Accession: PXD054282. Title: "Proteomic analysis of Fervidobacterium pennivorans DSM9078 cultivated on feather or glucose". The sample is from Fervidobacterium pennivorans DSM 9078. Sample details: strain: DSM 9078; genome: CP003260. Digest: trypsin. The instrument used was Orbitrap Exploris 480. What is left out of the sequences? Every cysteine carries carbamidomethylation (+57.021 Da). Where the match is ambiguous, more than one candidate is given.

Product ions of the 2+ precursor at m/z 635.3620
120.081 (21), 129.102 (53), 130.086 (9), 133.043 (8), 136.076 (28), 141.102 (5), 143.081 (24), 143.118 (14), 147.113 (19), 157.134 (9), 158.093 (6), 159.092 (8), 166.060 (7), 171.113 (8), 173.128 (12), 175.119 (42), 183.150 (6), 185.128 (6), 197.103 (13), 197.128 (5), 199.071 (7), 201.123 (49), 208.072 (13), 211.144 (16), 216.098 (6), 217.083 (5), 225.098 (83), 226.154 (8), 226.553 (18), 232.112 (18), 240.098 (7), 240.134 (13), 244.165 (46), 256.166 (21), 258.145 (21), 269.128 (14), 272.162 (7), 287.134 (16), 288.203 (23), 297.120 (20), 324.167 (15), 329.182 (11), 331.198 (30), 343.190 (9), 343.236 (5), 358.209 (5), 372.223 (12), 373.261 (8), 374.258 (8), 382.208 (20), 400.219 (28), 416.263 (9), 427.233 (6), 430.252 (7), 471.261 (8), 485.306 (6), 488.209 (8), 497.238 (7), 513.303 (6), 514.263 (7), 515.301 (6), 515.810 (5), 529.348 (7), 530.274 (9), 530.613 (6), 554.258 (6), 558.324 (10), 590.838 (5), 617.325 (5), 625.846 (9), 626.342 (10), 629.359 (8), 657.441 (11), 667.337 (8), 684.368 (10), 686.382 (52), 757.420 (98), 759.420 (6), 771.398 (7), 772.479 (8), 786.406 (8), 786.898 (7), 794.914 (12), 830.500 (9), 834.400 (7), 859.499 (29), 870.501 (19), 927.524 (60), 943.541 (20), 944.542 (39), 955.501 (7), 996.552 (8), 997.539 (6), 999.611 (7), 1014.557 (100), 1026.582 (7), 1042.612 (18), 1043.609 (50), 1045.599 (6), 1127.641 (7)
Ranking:
* AAISGIAGANLSPK	99%
Molecular formula: C55H96N16O18
Intensity explained: 43%
Backbone bonds with an ion: 11 of 13
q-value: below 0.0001
Protein match: Membrane protein (Ferpe_1242, H9UCT7)
Organism: Fervidobacterium pennivorans
Cleavage: one end was not made by the enzyme
Marked peaks: 129.102 [y1-H2O] | 130.086 [y1-NH3] | 143.081 [b2] | 147.113 [y1] | 226.154 [y2-H2O] | 240.134 [internal ISG-H2O] | 244.165 [y2] | 256.166 [b3] | 258.145 [internal ISG] | 272.162 [internal AIS] | 329.182 [internal AISG] | 331.198 [y3] | 372.223 [a5] | 382.208 [b5-H2O] | 400.219 [b5] | 485.306 [a6] | 513.303 [b6] | 558.324 [y5] | 590.838 [y13-H2O++] | 629.359 [y6] | 686.382 [y7] | 757.420 [y8] | 870.501 [y9] | 927.524 [y10] | 996.552 [y11-H2O] | 997.539 [y11-NH3] | 1014.557 [y11] | 1127.641 [y12]